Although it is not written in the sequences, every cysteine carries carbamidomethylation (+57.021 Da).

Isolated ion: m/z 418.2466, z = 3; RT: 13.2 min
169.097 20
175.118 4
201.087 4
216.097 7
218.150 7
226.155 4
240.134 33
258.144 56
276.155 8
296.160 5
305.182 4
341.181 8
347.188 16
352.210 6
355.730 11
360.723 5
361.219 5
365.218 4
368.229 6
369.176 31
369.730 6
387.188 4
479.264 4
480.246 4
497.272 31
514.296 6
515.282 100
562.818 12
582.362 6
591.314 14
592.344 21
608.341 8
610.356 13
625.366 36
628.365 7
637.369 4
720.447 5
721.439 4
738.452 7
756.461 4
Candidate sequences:
#1 SNVTILHEVLK (very low)
Precursor neutral mass: 1251.718 Da
Interpreted peaks: 625.366 y5, 738.452 y6, 369.730 y6++, 515.282 b5, 628.365 b6, 497.272 b9++, 608.341 y5-NH3, 360.723 y6-H2O++, 361.219 y6-NH3++, 610.356 b6-H2O, 479.264 internal LHEV

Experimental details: The sample comes from Nicotiana benthamiana. The sample: material: leaf. Cleavage enzyme: trypsin. Mass spectrometer Q Exactive, fragmentation HCD.